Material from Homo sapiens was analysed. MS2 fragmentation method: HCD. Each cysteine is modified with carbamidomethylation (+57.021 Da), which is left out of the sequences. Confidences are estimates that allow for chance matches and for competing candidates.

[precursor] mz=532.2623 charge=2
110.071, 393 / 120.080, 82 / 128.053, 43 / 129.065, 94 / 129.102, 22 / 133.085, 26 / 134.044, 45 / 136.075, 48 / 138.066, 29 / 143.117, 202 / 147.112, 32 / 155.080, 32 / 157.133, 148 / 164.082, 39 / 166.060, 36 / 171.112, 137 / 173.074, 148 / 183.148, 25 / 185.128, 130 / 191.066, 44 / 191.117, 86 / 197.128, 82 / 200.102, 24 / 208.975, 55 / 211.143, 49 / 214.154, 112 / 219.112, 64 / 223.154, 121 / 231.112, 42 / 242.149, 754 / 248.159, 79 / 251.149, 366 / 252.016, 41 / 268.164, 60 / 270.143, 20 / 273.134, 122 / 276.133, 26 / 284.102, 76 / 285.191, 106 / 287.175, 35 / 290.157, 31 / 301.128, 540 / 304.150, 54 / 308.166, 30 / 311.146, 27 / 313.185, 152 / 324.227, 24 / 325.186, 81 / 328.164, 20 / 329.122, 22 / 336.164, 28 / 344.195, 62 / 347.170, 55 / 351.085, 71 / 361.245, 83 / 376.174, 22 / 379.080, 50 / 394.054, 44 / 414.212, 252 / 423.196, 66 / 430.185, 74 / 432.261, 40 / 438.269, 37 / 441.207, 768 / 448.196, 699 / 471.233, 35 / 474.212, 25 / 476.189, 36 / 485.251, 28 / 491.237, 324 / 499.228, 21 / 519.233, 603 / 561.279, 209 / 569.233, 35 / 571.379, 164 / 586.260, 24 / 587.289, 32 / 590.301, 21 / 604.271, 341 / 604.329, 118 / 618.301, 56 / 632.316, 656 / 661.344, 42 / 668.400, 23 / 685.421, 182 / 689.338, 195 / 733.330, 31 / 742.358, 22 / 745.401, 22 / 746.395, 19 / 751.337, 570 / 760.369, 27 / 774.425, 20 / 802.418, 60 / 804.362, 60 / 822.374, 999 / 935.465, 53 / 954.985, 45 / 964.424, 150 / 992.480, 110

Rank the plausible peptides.
AGIAFYHLGD
Certainty: 0.99

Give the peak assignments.
H immonium = 110.071, F immonium = 120.080, b2 = 129.065, y1 = 134.044, Y immonium = 136.075, y2 = 191.066, a3 = 214.154, b3 = 242.149, a4 = 285.191, y3 = 304.150, b4 = 313.185, y6^2 = 376.174, int YHL = 414.212, y4-H2O = 423.196, y4 = 441.207, int FYH = 448.196, int YHLG = 471.233, int AFYH = 519.233, int FYHL = 561.279, y5-H2O = 586.260, y5 = 604.271, y6-H2O = 733.330, b7-H2O = 742.358, y6 = 751.337, b7 = 760.369, y7-H2O = 804.362, y7 = 822.374, y8 = 935.465, y9 = 992.480